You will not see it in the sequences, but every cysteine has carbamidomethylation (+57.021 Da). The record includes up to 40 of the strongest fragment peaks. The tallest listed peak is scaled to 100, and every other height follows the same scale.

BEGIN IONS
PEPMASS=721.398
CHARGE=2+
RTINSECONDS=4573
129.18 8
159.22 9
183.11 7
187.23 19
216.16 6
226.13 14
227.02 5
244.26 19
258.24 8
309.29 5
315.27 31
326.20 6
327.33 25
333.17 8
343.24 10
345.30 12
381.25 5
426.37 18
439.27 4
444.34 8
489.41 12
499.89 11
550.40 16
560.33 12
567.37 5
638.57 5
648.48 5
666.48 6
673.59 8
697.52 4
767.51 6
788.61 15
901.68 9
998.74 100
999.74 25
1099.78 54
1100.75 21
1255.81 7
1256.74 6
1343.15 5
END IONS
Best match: VSGVTPLDLAGVGEK, near certain
Molecular formula: C63H108N16O22
Calculated monoisotopic mass: 1440.7824 Da
Matched intensity: 82%
Bonds covered: 10 of 14
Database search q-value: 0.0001
From protein: Exopolyphosphatase (DR_A0185, Q9RYW9)
Precursor neutral mass: 1440.781 Da
Residues the ladder does not order: V1-S2, G11-V12, G13-K15
Peak labels:
y1-H2O	129.18
a2	159.22
b2	187.23
a3	216.16
b3-H2O	226.13
b3	244.26
y2-H2O	258.24
a4 or y3-H2O	315.27
b4-NH3	326.20
y3	333.17
b4	343.24
b5-H2O	426.37
b5	444.34
y5	489.41
y10(2+)	499.89
y11(2+)	550.40
y6	560.33
y7	673.59
y8	788.61
y9	901.68
y10	998.74
y10 iso1	999.74
y11	1099.78
y11 iso1	1100.75
y13	1255.81
y13 iso1	1256.74

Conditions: Proteins were proteolysed with trypsin. MS/MS fragmentation: HCD. Fragments were measured at unit resolution, so match them within 0.5 m/z.